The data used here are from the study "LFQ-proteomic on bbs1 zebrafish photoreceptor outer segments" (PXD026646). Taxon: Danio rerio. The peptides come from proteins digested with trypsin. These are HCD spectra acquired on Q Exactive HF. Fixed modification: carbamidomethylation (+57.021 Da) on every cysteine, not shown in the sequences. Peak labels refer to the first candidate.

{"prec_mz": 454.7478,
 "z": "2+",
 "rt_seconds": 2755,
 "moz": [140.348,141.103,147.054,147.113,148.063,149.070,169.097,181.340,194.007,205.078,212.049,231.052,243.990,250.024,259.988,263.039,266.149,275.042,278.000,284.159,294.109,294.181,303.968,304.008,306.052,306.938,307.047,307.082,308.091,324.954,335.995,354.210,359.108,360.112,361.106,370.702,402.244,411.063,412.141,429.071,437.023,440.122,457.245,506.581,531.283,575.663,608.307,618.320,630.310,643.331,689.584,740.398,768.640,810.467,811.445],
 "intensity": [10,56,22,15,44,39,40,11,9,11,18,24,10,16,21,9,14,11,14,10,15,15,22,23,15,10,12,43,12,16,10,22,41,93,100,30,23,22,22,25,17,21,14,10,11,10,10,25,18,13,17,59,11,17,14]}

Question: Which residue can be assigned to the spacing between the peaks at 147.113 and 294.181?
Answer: Delta = 147.068; match: phenylalanine (F) (residue mass 147.068).

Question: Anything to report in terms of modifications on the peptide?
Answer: None to report.

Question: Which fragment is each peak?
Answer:
- y6, 740.398
- a2, 141.103
- b2, 169.097
- y6^2+, 370.702
- y1, 147.113
- y2, 294.181
- b3, 266.149
- y3, 457.245
- int. PSV, 284.159

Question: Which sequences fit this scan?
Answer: PAPSVYFK
Confidence in the match: 0.99
Close rivals: -

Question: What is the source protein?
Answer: Immunoglobulin superfamily member 21 (igsf21a, Q498W1), residues 173 to 180.

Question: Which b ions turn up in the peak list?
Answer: b2 and b3.